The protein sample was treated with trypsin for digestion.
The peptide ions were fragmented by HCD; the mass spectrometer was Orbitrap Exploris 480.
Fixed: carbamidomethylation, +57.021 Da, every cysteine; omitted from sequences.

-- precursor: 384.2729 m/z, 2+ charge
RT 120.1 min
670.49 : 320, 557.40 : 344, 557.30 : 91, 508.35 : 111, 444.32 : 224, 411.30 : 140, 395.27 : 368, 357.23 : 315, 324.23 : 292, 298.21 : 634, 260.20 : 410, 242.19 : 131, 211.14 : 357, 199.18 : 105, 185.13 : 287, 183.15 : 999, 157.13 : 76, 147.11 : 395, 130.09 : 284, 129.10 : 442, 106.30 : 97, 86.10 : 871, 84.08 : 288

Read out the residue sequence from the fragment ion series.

In neutral form, the 2+ precursor at m/z 384.2729 has a mass of 766.531 Da.

The y series goes from the C-terminus, and its starting value is water plus a proton (19.018):
y1 147.11: +128.09 = K
y2 260.20: +113.09 = L/I
y4 444.32: +184.12 = a mass that would fit A + L/I
y5 557.40: +113.08 = L/I
y6 670.49: +113.09 = L/I
From: last y ion; to: whole peptide (MH+); difference: 97.05 = P

b ladder, starting at 1.007 for a proton, read from the N-terminus:
b2 211.14: +210.13 = a mass that would fit L/I + P
b3 324.23: +113.09 = L/I
b4 395.27: +71.04 = A
b5 508.35: +113.08 = L/I
Gap between the last b ion and the whole peptide (MH+, less water): 241.18 = a mass that would fit K + L/I

So the match is PLIAIIK, and its mass works out to 766.532 Da. Note that the steps do not separate L from I.

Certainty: 98%
Fragment assignments: 183.15 (a2), 86.10 (imm L/I), 298.21 (internal LIA), 129.10 (y1-H2O), 260.20 (y2), 147.11 (y1), 395.27 (b4), 211.14 (b2), 557.40 (y5), 670.49 (y6), 324.23 (b3), 84.08 (imm K-NH3), 185.13 (internal IA), 130.09 (y1-NH3), 444.32 (y4), 411.30 (internal LIAI), 242.19 (y2-H2O), 508.35 (b5), 157.13 (internal IA-CO)